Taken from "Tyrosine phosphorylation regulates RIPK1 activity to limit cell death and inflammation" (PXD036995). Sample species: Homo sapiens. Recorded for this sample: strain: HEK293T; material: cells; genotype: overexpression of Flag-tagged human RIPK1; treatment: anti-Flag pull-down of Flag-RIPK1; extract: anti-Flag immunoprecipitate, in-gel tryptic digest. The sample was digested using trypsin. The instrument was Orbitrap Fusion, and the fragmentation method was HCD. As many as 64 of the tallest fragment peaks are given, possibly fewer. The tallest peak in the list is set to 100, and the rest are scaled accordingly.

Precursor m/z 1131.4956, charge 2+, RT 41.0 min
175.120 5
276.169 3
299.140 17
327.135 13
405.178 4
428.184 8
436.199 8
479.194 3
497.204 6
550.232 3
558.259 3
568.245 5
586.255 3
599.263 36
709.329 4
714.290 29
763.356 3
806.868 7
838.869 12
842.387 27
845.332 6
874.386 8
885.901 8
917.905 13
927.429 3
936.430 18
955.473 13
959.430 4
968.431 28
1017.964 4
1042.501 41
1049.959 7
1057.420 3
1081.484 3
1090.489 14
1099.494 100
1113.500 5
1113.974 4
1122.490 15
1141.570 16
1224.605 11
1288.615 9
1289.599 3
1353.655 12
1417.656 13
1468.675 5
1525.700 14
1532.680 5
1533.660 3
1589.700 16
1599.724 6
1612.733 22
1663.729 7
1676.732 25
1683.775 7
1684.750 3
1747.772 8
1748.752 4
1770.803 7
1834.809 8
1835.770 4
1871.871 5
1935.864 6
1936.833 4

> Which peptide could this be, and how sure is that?
1. YYTSASGDEM(+15.99)VSLKDYC(+57.02)TR [confident]

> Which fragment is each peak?
175.12 y1, 276.17 y2, 299.14 a2, 327.14 b2, 428.18 b3, 436.20 y3, 497.20 b4-H2O, 558.26 a5, 568.25 b5-H2O, 586.26 b5, 599.26 y4, 709.33 y11++, 714.29 y5, 806.87 y14-CH4SO++, 838.87 y14++, 842.39 y6, 845.33 b8, 874.39 y15++, 885.90 y16-CH4SO++, 917.91 y16++, 936.43 y17-CH4SO++, 955.47 y7, 959.43 y17-H2O++, 968.43 y17++, 1017.96 y18-CH4SO++, 1042.50 y8, 1049.96 y18++, 1057.42 b10-CH4SO, 1099.49 prec-CH4SO++, 1122.49 prec-H2O++, 1141.57 y9, 1224.61 y10-CH4SO, 1288.62 y10, 1353.66 y11-CH4SO, 1417.66 y11, 1468.68 y12-CH4SO, 1525.70 y13-CH4SO, 1532.68 y12, 1589.70 y13, 1599.72 b15-CH4SO, 1612.73 y14-CH4SO, 1663.73 b15, 1676.73 y14, 1683.78 y15-CH4SO, 1747.77 y15, 1770.80 y16-CH4SO, 1834.81 y16, 1935.86 y17

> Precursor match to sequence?
The computed m/z is 1131.4881; the error is therefore +6.6 ppm.

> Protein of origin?
Heat shock protein HSP 90-alpha (HSP90AA1, P07900), residues 465 to 483.

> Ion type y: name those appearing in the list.
y1, y2, y3, y4, y5, y6, y7, y8, y9, y10, y11, y12, y13, y14, y15, y16, y17 and y18.